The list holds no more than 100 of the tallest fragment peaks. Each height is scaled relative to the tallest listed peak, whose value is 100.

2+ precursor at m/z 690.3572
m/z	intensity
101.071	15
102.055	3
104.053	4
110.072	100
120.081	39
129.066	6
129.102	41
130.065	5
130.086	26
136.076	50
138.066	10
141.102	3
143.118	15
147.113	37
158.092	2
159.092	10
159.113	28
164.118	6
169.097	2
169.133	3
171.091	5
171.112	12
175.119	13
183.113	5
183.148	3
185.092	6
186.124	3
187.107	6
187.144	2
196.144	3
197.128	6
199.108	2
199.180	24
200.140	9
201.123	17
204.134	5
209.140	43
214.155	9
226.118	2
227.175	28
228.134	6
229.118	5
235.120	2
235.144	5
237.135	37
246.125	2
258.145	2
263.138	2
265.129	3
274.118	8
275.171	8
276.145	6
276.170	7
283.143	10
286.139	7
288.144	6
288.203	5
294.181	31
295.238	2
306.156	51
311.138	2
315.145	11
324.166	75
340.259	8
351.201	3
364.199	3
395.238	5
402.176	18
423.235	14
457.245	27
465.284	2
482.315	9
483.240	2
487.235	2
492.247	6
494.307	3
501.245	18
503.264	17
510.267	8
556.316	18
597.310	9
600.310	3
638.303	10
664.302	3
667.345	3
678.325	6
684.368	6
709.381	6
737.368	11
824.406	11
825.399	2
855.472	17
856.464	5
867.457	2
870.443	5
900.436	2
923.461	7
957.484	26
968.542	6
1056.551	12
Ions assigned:
- y1 +K, 147.113
- y2 +F, 294.181
- y3 +Y, 457.245
- y4 +V, 556.316
- y5 +Q, 684.368
- y6 +W, 870.443
- y7 +S, 957.484
- y8 +V, 1056.551
- y9(2+) +H, 597.310
- b2 +SV, 187.107
- b3 +H, 324.166
- b4 +V, 423.235
- b5 +S, 510.267
- b7 +WQ, 824.406
- y1-18, 129.102
- y1-17, 130.086
- y2-18, 276.170
- y5-17, 667.345
- b2-18, 169.097
- b3-18, 306.156
- a2, 159.113
- a4, 395.238
- internal-QV-28, 200.140
- internal-VH-28, 209.140
- internal-QV, 228.134
- internal-VY-28, 235.144
- internal-VH, 237.135
- internal-SW-28, 246.125
- internal-VY, 263.138
- internal-SW, 274.118
- internal-YF-28, 283.143
- internal-YF, 311.138
- internal-WQ, 315.145
- internal-SWQ, 402.176
- internal-VSWQ, 501.245
- immonium Q, 101.071
- immonium H, 110.072
- immonium F, 120.081
- immonium Y, 136.076
- immonium W, 159.092
Ranked matches:
1) SVHVSWQVYFK: 99%
Modified residues: none; Chemical formula: C67H94N16O16; Monoisotopic mass: 1378.7034 Da; Precursor error: -2.6 ppm; Explained intensity: 69%; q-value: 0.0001; Protein's organism: Neurospora crassa; Precursor neutral mass: 1378.700 Da

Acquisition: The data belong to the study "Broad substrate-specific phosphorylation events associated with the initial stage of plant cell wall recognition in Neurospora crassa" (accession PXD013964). Sample origin: Neurospora crassa. Proteolysis was carried out with trypsin. Spectra from Q Exactive.